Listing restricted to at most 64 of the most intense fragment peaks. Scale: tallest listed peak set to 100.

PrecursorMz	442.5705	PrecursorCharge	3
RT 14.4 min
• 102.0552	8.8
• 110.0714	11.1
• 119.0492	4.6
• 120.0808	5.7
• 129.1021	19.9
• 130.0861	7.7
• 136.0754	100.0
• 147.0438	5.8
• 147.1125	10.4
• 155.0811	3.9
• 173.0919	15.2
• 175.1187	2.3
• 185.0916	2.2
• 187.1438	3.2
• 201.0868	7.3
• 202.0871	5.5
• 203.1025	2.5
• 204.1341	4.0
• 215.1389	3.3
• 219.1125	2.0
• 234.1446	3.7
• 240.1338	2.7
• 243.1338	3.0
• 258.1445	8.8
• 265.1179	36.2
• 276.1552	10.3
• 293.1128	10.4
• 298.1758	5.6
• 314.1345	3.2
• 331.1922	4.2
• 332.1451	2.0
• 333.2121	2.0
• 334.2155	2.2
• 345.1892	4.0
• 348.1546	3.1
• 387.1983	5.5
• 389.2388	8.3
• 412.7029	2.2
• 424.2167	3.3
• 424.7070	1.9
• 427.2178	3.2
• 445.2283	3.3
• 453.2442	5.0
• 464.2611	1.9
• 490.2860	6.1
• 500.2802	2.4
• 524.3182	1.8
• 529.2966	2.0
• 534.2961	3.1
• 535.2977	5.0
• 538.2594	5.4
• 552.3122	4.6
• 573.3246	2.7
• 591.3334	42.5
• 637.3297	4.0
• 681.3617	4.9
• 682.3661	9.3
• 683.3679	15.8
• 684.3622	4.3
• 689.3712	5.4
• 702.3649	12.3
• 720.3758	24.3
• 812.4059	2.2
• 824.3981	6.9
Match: (-17.03)-QNKVVHVNGYGK (99%)
Modifications: cyclisation to pyroglutamate on the N-terminus; Elemental formula: C59H92N18O17; Theoretical neutral mass: 1324.6888 Da; Precursor mass error: +0.7 ppm; Share of listed intensity explained: 35%; Bond coverage: 7 of 11; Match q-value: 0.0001; Protein's organism: Homo sapiens; Residues the ladder does not order: Q1-V4, G9-Y10
Fragment matches: [(110.07, "immonium H"), (129.10, "y1-H2O+"), (130.09, "y1-NH3+"), (136.08, "immonium Y"), (147.11, "y1+"), (204.13, "y2+"), (345.19, "b6++"), (424.22, "y4+"), (453.24, "b4+"), (524.32, "a5+"), (538.26, "y5+"), (552.31, "b5+"), (637.33, "y6+"), (689.37, "b6+")]

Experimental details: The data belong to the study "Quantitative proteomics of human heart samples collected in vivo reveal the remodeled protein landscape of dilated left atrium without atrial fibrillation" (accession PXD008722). Sample species: Homo sapiens. The sample: material: right atrium biopsy; clinical group: mitral valve regurgitation; fraction: 8. Cleaved with trypsin. Precursors were fragmented using HCD; instrument: Q Exactive.